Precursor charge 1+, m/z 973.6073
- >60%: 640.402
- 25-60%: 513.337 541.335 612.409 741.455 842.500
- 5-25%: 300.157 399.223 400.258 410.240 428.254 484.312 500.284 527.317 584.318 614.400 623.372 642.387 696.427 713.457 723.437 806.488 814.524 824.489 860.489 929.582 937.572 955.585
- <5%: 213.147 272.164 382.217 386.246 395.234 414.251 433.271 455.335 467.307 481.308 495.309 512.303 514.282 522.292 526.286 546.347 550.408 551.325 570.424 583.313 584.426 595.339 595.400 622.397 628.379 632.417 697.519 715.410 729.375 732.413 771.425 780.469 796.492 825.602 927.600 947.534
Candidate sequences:
* KLGEIVTTI - very high, 99%
Modifications: none | Error: +14.9 ppm | Explained intensity: 70% | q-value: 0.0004 | Measured neutral mass: 972.600 Da
Peak assignments: 640.402 b6, 541.335 b5, 741.455 b7, 612.409 a6, 513.337 a5, 842.500 b8, 428.254 b4, 955.585 parent-H2O, 723.437 b7-H2O, 300.157 int(LGE), 713.457 a7, 824.489 b8-H2O, 399.223 int(GEIV), 623.372 b6-NH3, 400.258 a4, 410.240 b4-H2O, 732.413 y7, 622.397 b6-H2O, 546.347 y5, 433.271 y4

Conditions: Derived from Homo sapiens. The sample: material: pancreatic islets; clinical group: non-diabetic donor; treatment: none (untreated); extract: HLA class I-bound peptides (W6/32 immunoprecipitation). The spectra come from peptides that were not subjected to protease digestion. Mass spectrometer used: timsTOF SCP.